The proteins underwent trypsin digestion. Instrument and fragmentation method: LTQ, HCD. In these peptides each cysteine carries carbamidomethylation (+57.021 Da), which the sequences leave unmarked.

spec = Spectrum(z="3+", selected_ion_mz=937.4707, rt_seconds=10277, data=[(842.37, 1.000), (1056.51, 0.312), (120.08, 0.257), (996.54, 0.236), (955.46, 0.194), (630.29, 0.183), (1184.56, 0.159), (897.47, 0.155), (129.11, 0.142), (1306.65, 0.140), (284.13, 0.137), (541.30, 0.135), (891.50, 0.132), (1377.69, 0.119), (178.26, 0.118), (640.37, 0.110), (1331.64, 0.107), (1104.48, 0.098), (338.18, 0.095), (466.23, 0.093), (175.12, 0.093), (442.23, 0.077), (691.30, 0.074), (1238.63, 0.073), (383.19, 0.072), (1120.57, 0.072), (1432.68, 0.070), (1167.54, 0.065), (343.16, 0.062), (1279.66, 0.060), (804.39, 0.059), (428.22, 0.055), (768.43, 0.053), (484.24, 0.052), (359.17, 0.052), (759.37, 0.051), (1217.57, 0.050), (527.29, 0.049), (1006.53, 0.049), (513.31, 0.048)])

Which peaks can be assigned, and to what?
175.12 y1 | 338.18 y2 | 630.29 y4 | 842.37 y6 | 955.46 y7 | 1056.51 y8 | 1184.56 y9 | 1331.64 y10 | 1432.68 y11 | 343.16 b4 | 442.23 b5 | 541.30 b6 | 640.37 b7 | 768.43 b9 | 897.47 b10 | 996.54 b11 | 1279.66 b14 | 1167.54 y9-NH3 | 513.31 a6 | 284.13 internal PAD | 383.19 internal VPAD | 484.24 internal PADVT | 120.08 F immonium

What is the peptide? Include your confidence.
1) LGGDVVVGAEVPADVTFQTIPDYEYR: very high

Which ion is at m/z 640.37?
That peak, m/z 640.37, is b7: the first 7 residues (LGGDVVV), charge 1+.